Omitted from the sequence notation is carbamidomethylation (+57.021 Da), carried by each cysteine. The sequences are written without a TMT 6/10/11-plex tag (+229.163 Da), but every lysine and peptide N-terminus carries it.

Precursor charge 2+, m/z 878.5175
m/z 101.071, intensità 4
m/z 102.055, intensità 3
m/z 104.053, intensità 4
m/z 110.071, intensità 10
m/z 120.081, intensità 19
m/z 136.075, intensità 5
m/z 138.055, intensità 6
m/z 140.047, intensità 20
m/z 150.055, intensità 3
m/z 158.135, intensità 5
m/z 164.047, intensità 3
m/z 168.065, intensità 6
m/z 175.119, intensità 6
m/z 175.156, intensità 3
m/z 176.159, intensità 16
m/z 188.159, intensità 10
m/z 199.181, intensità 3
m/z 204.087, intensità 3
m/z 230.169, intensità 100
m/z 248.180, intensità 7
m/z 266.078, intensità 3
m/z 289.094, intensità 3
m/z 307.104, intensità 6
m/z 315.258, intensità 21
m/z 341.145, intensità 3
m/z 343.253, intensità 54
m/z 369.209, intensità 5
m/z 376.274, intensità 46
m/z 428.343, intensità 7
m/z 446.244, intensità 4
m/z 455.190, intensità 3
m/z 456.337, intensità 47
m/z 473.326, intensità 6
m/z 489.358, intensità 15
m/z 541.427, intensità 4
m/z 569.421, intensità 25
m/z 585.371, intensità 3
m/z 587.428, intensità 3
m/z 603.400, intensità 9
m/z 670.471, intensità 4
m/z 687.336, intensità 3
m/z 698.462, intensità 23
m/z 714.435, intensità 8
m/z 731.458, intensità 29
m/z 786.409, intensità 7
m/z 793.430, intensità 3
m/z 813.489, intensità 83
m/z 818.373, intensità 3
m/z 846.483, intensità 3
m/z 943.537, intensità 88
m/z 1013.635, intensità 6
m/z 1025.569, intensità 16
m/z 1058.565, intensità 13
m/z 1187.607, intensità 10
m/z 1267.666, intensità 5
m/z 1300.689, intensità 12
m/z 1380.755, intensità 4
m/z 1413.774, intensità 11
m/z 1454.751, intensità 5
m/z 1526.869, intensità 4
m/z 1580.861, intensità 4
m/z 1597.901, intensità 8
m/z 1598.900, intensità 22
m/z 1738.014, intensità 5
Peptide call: LLLEDPDQNLK (confident, 99%)
Modifications: only the fixed ones
Precursor error: +1.2 ppm
Share of listed intensity explained: 74%
Bonds covered: 10 of 10
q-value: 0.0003
Protein: AP-3 complex subunit delta (NEMVEDRAFT_v1g114271, A7SDJ0)
Taxon: Nematostella vectensis
Precursor neutral mass: 1755.020 Da
Order not fixed by the main ion series: none
Matched peaks: intact tag = 230.169 | y6 = 943.537 | b5 = 813.489 | b1 = 343.253 | b2 = 456.337 | y1 = 376.274 | y4 = 731.458 | b3 = 569.421 | b4 = 698.462 | a1 = 315.258 | b7 = 1025.569 | y2 = 489.358 | y7 = 1058.565 | y9 = 1300.689 | y10 = 1413.774 | y8 = 1187.607 | y3 = 603.400 | y4-NH3 = 714.435 | a2 = 428.343 | b9 = 1267.666 | a3 = 541.427 | immonium Q = 101.071 | b10 = 1380.755 | a4 = 670.471 | immonium E = 102.055 | y5 = 846.483 | internal PDQ = 341.145 | internal PDQN = 455.190

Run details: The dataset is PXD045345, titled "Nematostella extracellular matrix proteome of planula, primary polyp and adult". The analysed material came from Nematostella vectensis. Experimental condition: material: decellularized mesoglea (extracellular matrix). Digestion protease: trypsin. Data were collected on Q Exactive.